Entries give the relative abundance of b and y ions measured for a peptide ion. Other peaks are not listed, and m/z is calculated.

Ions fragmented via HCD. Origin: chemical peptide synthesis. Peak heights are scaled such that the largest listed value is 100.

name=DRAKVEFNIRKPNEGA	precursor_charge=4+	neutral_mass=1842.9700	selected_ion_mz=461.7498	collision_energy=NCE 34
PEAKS
* 147.076 -> 62 (y2);
* 236.137 -> 9 (b4^2);
* 272.135 -> 28 (b2);
* 276.119 -> 2 (y3);
* 285.672 -> 42 (b5^2);
* 343.172 -> 29 (b3);
* 350.193 -> 16 (b6^2);
* 410.563 -> 29 (b10^3);
* 423.727 -> 30 (b7^2);
* 442.751 -> 3 (y8^2);
* 453.261 -> 23 (b11^3);
* 471.267 -> 100 (b4);
* 480.749 -> 10 (b8^2);
* 485.612 -> 9 (b12^3);
* 487.215 -> 10 (y5);
* 499.773 -> 11 (y9^2);
* 523.627 -> 24 (b13^3);
* 537.291 -> 12 (b9^2);
* 566.641 -> 17 (b14^3);
* 570.336 -> 12 (b5);
* 573.307 -> 56 (y10^2);
* 585.648 -> 19 (b15^3);
* 615.341 -> 15 (b10^2);
* 637.828 -> 71 (y11^2);
* 679.389 -> 9 (b11^2);
* 687.362 -> 18 (y12^2);
* 699.378 -> 12 (b6);
* 771.411 -> 5 (y7);
* 784.936 -> 2 (b13^2);
* 998.538 -> 2 (y9)

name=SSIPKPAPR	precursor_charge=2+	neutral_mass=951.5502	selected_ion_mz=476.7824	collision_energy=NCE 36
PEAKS
* 175.071 -> 8 (b2);
* 175.119 -> 2 (y1);
* 220.634 -> 2 (y4^2);
* 272.172 -> 4 (y2);
* 284.682 -> 2 (y5^2);
* 333.208 -> 9 (y6^2);
* 343.209 -> 2 (y3);
* 389.750 -> 1 (y7^2);
* 440.262 -> 84 (y4);
* 568.357 -> 8 (y5);
* 665.409 -> 100 (y6);
* 778.493 -> 2 (y7)

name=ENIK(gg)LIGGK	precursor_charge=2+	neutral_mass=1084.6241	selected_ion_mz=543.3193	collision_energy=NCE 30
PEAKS
* 147.113 -> 9 (y1);
* 204.134 -> 17 (y2);
* 244.093 -> 29 (b2);
* 261.156 -> 100 (y3);
* 357.177 -> 4 (b3);
* 365.235 -> 4 (y6^2);
* 374.240 -> 41 (y4);
* 421.777 -> 22 (y7^2);
* 478.798 -> 5 (y8^2);
* 487.324 -> 52 (y5);
* 599.315 -> 2 (b4);
* 712.399 -> 3 (b5);
* 729.462 -> 55 (y6);
* 825.483 -> 5 (b6);
* 842.546 -> 24 (y7);
* 882.504 -> 1 (b7);
* 939.526 -> 1 (b8)

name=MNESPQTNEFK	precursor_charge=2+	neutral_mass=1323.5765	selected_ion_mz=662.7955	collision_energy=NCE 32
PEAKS
* 147.113 -> 5 (y1);
* 246.091 -> 43 (b2);
* 294.181 -> 13 (y2);
* 375.133 -> 18 (b3);
* 423.224 -> 4 (y3);
* 432.217 -> 16 (y7^2);
* 462.165 -> 4 (b4);
* 475.733 -> 2 (y8^2);
* 537.267 -> 11 (y4);
* 638.314 -> 21 (y5);
* 766.373 -> 9 (y6);
* 863.426 -> 100 (y7);
* 950.458 -> 42 (y8);
* 1079.500 -> 25 (y9);
* 1193.543 -> 11 (y10)

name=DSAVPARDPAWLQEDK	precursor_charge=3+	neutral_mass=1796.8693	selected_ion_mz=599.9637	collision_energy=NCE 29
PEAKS
* 147.113 -> 3 (y1);
* 203.066 -> 4 (b2);
* 262.140 -> 4 (y2);
* 274.103 -> 18 (b3);
* 373.172 -> 7 (b4);
* 391.182 -> 2 (y3);
* 519.241 -> 3 (y4);
* 632.325 -> 4 (y5);
* 664.833 -> 1 (y11^2);
* 704.354 -> 2 (b13^2);
* 713.360 -> 100 (y12^2);
* 762.894 -> 10 (y13^2);
* 798.412 -> 9 (y14^2);
* 818.404 -> 3 (y6);
* 986.494 -> 4 (y8)

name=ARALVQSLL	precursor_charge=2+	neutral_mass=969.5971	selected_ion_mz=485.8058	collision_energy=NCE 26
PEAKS
* 132.102 -> 21 (y1);
* 245.186 -> 17 (y2);
* 256.171 -> 1 (b5^2);
* 320.200 -> 13 (b6^2);
* 332.218 -> 4 (y3);
* 363.716 -> 30 (b7^2);
* 412.267 -> 6 (b4);
* 420.259 -> 3 (b8^2);
* 460.277 -> 3 (y4);
* 511.335 -> 22 (b5);
* 639.394 -> 35 (b6);
* 726.426 -> 100 (b7);
* 839.510 -> 44 (b8)

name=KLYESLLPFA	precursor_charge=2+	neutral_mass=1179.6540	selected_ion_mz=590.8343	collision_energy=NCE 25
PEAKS
* 237.123 -> 6 (y2);
* 334.176 -> 70 (y3);
* 424.250 -> 5 (b7^2);
* 447.260 -> 4 (y4);
* 472.776 -> 11 (b8^2);
* 534.292 -> 2 (b4);
* 546.310 -> 1 (b9^2);
* 621.324 -> 1 (b5);
* 734.408 -> 11 (b6);
* 847.492 -> 100 (b7);
* 944.545 -> 2 (b8);
* 1091.614 -> 3 (b9)